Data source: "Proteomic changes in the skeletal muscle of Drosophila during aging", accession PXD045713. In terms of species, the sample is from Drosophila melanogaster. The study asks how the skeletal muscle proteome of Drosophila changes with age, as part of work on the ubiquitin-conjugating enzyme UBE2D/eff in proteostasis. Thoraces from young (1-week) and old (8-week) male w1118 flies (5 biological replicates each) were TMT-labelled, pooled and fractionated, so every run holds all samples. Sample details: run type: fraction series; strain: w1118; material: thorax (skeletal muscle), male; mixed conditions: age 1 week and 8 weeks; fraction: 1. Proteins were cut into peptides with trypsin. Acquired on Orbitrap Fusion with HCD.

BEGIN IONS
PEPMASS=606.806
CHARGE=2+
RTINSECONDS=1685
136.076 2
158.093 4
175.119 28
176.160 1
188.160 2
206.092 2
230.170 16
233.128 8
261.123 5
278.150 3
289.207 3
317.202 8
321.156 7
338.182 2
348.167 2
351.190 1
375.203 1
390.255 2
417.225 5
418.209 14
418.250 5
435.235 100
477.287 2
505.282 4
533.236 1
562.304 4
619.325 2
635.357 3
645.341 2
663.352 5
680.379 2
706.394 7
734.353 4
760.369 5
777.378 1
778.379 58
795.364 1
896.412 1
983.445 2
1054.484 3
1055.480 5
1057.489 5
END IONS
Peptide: [TMT6plex]-STSGTDPYR - 99%
Mods: a TMT 6/10/11-plex tag on the N-terminus | Chemical formula: C48[13C]4H82N13[15N]O19 | Calculated mass: 1211.5985 Da | Share of listed intensity explained: 88% | Cleavages seen: 8 of 8 | Species: Drosophila melanogaster | Measured neutral mass: 1211.597 Da | Order taken from the database: none
Fragment ions: {"Y immonium": 136.076, "y1-17": 158.093, "y1": 175.119, "cleaved tag": 230.170, "PY-28 internal": 233.128, "PY internal": 261.123, "a1": 289.207, "b1": 317.202, "y2-17": 321.156, "y2": 338.182, "a2": 390.255, "y3-18": 417.225, "y3-17": 418.209, "b2": 418.250, "y3": 435.235, "a3": 477.287, "b3": 505.282, "y4-17": 533.236, "b4": 562.304, "a5": 635.357, "b5-18": 645.341, "b5": 663.352, "b6-18": 760.369, "b6": 778.379, "y7": 795.364, "y8": 896.412}